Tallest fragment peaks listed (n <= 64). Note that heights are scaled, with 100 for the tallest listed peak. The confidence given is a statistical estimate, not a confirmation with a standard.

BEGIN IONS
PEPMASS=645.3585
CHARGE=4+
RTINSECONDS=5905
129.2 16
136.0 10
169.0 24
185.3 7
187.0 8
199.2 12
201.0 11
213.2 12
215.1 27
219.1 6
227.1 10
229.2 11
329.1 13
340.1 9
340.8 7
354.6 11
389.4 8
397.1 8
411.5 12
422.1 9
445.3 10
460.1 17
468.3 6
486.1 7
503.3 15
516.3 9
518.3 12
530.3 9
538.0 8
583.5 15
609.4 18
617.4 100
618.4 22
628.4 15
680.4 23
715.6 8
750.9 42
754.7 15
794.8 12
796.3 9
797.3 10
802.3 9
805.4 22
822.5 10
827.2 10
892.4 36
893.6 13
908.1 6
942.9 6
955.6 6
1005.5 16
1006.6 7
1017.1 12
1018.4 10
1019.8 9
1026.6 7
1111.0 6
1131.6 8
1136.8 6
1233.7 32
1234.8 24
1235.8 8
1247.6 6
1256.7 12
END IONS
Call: VDNPDPERLIPVPMISFKELLR 99%
Molecular formula: C117H192N30O33S
Theoretical neutral mass: 2577.3989 Da
Mass error: +2.3 ppm
Source protein: 54 kDa nucleoporin (nup54.L, A0A8J1N0I9)
Order taken from the database: P4-D5, P6-I10, P11-V12, P13-M14, F17-K18, E19-L21
Annotated peaks:
* 617.4 = y(10)++
* 750.9 = y(19)+++
* 892.4 = y(7)
* 1233.7 = y(10)
* 215.1 = b(2)
* 1234.8 = y(10) 13C
* 805.4 = y(6)
* 1005.5 = y(8)
* 503.3 = y(8)++
* 329.1 = b(3)
* 893.6 = y(7) 13C
* 827.2 = y(21)+++
* 1018.4 = b(9)-H2O
* 530.3 = y(4)
* 802.3 = b(21)+++
* 1019.8 = y(17)++
* 715.6 = y(12)++
* 1131.6 = b(10)-H2O
* 187.0 = a(2)
* 1006.6 = y(8) 13C

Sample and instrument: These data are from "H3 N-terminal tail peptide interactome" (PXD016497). This sample is of Xenopus laevis origin. Recorded for this sample: material: egg extract; extract: biotinylated H3.3 N-terminal tail peptide pull-down, streptavidin beads. For digestion, trypsin was used. MS instrument: Orbitrap Fusion | fragmentation: HCD. MS2 resolution: low (0.5 m/z tolerance).